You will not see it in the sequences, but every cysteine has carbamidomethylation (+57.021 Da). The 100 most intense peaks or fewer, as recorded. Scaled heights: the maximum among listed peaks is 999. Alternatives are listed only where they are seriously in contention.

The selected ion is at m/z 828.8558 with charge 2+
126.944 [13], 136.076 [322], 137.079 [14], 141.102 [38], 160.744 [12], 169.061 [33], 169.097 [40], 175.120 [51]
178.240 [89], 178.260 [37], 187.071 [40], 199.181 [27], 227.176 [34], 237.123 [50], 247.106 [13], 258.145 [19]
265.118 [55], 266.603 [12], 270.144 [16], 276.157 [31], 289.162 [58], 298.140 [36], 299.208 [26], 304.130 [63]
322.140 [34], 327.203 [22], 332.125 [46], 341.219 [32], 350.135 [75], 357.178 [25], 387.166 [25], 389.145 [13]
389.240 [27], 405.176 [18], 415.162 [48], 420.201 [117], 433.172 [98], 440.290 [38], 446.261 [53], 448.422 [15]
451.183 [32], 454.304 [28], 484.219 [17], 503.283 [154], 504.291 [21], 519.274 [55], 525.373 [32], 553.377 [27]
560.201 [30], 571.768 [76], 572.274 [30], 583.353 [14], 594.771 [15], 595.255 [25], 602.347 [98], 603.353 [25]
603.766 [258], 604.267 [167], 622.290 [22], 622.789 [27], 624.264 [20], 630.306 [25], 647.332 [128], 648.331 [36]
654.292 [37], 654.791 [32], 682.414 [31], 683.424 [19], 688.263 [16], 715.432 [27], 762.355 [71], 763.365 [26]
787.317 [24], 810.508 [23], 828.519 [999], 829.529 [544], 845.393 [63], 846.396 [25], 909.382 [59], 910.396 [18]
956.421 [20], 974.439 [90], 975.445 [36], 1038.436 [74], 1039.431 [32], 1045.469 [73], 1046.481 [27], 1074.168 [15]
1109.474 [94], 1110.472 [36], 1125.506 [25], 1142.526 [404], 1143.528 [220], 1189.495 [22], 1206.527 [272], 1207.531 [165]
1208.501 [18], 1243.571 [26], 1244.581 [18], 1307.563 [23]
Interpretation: EGYTPAEM[Oxidation]DQVMNR, 99%
PTMs: oxidation on M8
Calculated monoisotopic mass: 1655.6920 Da
Matched intensity: 58%
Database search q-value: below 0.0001
Order taken from the database: E1-G2
Fragment matches: 136.076 (immonium Y), 137.079 (immonium Y iso1), 141.102 (int. PA-28), 169.061 (b2-18), 169.097 (int. PA), 175.120 (y1), 187.071 (b2), 237.123 (int. YT-28), 247.106 (int. YT-18), 265.118 (int. YT), 270.144 (int. TPA), 289.162 (y2), 298.140 (int. PAE), 322.140 (a3), 332.125 (b3-18), 350.135 (b3), 420.201 (y3), 433.172 (b4-18), 451.183 (b4), 519.274 (y4), 560.201 (int. PAEM[Oxidation]D), 571.768 (y10-64(2+)), 572.274 (y10-64(2+) iso1), 595.255 (y10-17(2+)), 603.766 (y10(2+)), 604.267 (y10(2+) iso1), 622.290 (y11-64(2+)), 622.789 (y11-64(2+) iso1), 630.306 (y5-17), 647.332 (y5), 648.331 (y5 iso1), 654.292 (y11(2+)), 654.791 (y11(2+) iso1), 688.263 (int. PAEM[Oxidation]DQ), 762.355 (y6), 763.365 (y6 iso1), 845.393 (y7-64), 846.396 (y7-64 iso1), 909.382 (y7), 974.439 (y8-64), 975.445 (y8-64 iso1), 1038.436 (y8), 1039.431 (y8 iso1), 1045.469 (y9-64), 1046.481 (y9-64 iso1), 1109.474 (y9), 1110.472 (y9 iso1), 1142.526 (y10-64), 1143.528 (y10-64 iso1), 1189.495 (y10-17), 1206.527 (y10), 1207.531 (y10 iso1), 1243.571 (y11-64), 1244.581 (y11-64 iso1), 1307.563 (y11)

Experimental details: Species of origin: Moorella thermoacetica ATCC 39073. Sample details: strain: ATCC 39073. Enzymatic digestion was performed using trypsin. The mass spectrometer used was Orbitrap Fusion Lumos, with HCD as the fragmentation method.